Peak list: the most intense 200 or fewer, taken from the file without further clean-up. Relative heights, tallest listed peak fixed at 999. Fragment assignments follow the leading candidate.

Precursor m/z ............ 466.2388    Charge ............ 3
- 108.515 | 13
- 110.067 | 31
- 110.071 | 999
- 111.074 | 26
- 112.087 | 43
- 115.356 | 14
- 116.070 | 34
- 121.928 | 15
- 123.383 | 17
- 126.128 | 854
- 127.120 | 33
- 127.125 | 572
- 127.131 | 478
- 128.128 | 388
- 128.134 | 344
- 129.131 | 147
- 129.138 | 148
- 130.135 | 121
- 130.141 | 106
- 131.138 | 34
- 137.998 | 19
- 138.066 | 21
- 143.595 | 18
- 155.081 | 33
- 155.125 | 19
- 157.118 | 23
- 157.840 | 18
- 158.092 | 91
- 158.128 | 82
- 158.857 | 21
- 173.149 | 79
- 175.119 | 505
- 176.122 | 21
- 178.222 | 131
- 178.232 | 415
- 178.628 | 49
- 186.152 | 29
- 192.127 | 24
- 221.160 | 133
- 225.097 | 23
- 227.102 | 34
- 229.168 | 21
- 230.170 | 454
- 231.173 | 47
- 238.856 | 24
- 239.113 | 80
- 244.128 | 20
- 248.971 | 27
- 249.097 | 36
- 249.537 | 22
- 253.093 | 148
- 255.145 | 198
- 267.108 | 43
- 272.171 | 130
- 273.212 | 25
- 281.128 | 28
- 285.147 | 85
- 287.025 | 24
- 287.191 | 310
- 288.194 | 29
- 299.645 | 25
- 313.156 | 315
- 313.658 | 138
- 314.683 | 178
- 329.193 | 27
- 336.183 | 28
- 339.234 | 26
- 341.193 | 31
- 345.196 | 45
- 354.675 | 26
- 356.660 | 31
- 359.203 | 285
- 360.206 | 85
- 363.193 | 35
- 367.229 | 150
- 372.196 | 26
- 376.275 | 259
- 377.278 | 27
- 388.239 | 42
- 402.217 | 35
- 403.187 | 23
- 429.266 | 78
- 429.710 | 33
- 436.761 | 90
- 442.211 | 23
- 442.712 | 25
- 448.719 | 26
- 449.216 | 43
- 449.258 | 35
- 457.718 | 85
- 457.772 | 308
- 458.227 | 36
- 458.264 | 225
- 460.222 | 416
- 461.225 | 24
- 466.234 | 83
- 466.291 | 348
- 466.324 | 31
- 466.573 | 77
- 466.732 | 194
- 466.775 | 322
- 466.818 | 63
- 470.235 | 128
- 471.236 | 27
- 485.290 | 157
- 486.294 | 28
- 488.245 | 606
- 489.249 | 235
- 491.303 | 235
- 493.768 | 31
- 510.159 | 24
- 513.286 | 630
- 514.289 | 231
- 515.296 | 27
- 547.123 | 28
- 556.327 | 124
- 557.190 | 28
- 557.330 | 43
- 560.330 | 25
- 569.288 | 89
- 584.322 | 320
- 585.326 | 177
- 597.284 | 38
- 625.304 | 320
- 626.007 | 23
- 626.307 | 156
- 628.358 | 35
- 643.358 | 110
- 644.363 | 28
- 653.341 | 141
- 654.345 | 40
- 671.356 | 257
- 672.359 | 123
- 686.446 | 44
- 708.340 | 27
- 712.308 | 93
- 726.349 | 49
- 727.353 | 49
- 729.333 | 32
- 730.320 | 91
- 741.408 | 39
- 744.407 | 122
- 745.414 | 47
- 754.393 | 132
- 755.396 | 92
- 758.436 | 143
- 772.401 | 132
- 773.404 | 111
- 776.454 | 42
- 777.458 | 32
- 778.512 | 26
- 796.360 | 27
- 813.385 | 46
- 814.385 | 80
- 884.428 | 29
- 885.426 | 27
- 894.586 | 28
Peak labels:
  110.071 imm(H)
  111.074 imm(H) isotope
  112.087 imm(R-NH3)
  126.128 reporter ion
  127.120 reporter ion
  127.125 reporter ion
  127.131 reporter ion
  128.128 reporter ion
  128.134 reporter ion
  129.131 reporter ion
  129.138 reporter ion
  130.135 reporter ion
  130.141 reporter ion
  131.138 reporter ion
  158.092 y1-NH3
  175.119 y1
  176.122 y1 isotope
  227.102 internal-PE
  230.170 intact tag
  231.173 intact tag isotope
  239.113 internal-TH
  249.097 internal-HE-H2O
  255.145 y2-NH3
  267.108 internal-HE
  272.171 y2
  287.191 b1
  288.194 b1 isotope
  313.156 y5 2+
  313.658 y5 2+ isotope
  341.193 y3-H2O
  354.675 y6-H2O 2+
  359.203 y3
  360.206 y3 isotope
  442.712 y8 2+
  470.235 y4-H2O
  471.236 y4-H2O isotope
  485.290 a3
  486.294 a3 isotope
  488.245 y4
  489.249 y4 isotope
  513.286 b3
  514.289 b3 isotope
  515.296 b3 2nd isotope
  556.327 a4
  557.330 a4 isotope
  584.322 b4
  585.326 b4 isotope
  625.304 y5
  626.307 y5 isotope
  643.358 a5
  644.363 a5 isotope
  653.341 b5-H2O
  654.345 b5-H2O isotope
  671.356 b5
  672.359 b5 isotope
  708.340 y6-H2O
  726.349 y6
  744.407 a6
  745.414 a6 isotope
  754.393 b6-H2O
  755.396 b6-H2O isotope
  772.401 b6
  773.404 b6 isotope
  796.360 y7-NH3
  813.385 y7
  884.428 y8
  885.426 y8 isotope
Best hit: [TMT6plex]-GPEASTHESPR 0.99
Mods: a TMT 6/10/11-plex tag on the N-terminus | Molecular formula: C55[13C]4H94N17[15N]O21 | Theoretical neutral mass: 1395.6945 Da | Precursor mass error: +0.0 ppm | Matched intensity: 65% | Backbone bonds with an ion: 9 of 10 | Organism: Rattus norvegicus | Observed mass: 1395.695 Da | Residues the ladder does not order: P2-E3

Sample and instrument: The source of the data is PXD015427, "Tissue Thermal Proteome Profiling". Sampled organism(s): Rattus norvegicus. Proteolytic enzyme: trypsin. Run on Q Exactive, fragmented with HCD.